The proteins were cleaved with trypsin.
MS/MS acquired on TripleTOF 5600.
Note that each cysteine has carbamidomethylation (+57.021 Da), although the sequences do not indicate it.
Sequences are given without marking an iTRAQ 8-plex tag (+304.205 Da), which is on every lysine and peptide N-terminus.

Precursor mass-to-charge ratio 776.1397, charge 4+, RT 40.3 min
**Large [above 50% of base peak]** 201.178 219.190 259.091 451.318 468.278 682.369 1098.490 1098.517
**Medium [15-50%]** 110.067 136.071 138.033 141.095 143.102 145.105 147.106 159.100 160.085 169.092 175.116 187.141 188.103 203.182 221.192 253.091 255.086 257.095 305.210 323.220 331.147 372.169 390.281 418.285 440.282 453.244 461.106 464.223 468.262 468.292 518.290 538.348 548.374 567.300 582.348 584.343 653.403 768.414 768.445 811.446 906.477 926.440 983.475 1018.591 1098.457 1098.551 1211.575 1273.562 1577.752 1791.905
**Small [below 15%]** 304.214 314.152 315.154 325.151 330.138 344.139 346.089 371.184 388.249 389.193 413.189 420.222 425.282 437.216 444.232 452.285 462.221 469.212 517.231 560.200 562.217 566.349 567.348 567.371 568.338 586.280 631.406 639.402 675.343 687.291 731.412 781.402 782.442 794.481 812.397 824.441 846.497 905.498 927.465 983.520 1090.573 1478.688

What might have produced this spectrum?
  YVDEDGDLVTLVDDDDLHDAMK (0.99)

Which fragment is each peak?
305.210 [tag ion], 346.089 [int. DDD], 437.216 [int. LHDA], 440.282 [a1], 444.232 [y5-H2O 2+], 451.318 [y1], 453.244 [y5 2+], 468.278 [b1], 567.300 [y7 2+], 567.348 [b2], 582.348 [y2], 653.403 [y3], 682.369 [b3], 768.414 [y4], 905.498 [y5], 926.440 [b5], 983.475 [b6], 1098.490 [b7], 1211.575 [b8], 1478.688 [y10], 1577.752 [y11], 1791.905 [y13]

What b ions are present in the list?
b1, b2, b3, b5, b6, b7 and b8.